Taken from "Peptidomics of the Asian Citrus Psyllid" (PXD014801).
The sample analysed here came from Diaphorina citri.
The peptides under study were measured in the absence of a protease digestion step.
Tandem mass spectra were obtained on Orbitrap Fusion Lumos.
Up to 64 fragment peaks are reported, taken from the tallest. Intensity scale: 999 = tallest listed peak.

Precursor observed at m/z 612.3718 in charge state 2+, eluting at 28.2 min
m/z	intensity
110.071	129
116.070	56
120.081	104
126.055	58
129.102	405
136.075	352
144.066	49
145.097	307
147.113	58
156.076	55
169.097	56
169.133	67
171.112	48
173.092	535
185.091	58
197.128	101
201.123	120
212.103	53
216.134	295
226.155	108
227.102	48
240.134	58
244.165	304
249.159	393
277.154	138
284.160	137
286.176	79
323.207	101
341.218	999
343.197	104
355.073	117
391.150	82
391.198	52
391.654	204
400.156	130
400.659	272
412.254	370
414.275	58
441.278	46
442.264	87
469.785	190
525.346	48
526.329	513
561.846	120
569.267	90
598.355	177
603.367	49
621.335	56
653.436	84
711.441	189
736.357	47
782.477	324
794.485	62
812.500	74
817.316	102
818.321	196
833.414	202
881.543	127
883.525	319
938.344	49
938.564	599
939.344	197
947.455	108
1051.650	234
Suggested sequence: TALGVEKLAPPK - 0.99
Modified residues: none | Chemical formula: C56H98N14O16 | Error: +0.4 ppm | Cleavages seen: 10 of 11 | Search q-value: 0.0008 | Protein's organism: Diaphorina citri | Measured neutral mass: 1222.729 Da | Order not shown by the fragments: K7-L8
Interpreted peaks:
110.071	129	n/a
116.070	56	n/a
120.081	104	n/a
126.055	58	n/a
129.102	405	y_1-H2O
136.075	352	n/a
144.066	49	n/a
145.097	307	a_2
147.113	58	y_1
156.076	55	n/a
169.097	56	AP internal
169.133	67	n/a
171.112	48	LG internal
173.092	535	b_2
185.091	58	n/a
197.128	101	n/a
201.123	120	n/a
212.103	53	n/a
216.134	295	n/a
226.155	108	y_2-H2O
227.102	48	n/a
240.134	58	n/a
244.165	304	y_2
249.159	393	n/a
277.154	138	n/a
284.160	137	n/a
286.176	79	b_3
323.207	101	y_3-H2O
341.218	999	y_3
343.197	104	b_4
355.073	117	n/a
391.150	82	n/a
391.198	52	n/a
391.654	204	n/a
400.156	130	n/a
400.659	272	n/a
412.254	370	y_4
414.275	58	n/a
441.278	46	y_8²⁺
442.264	87	b_5
469.785	190	y_9²⁺
525.346	48	n/a
526.329	513	y_10²⁺
561.846	120	y_11²⁺
569.267	90	n/a
598.355	177	n/a
603.367	49	precursor-H2O²⁺
621.335	56	n/a
653.436	84	y_6
711.441	189	n/a
736.357	47	n/a
782.477	324	y_7
794.485	62	b_8-H2O
812.500	74	n/a
817.316	102	n/a
818.321	196	n/a
833.414	202	n/a
881.543	127	y_8
883.525	319	b_9
938.344	49	n/a
938.564	599	y_9
939.344	197	n/a
947.455	108	n/a
1051.650	234	y_10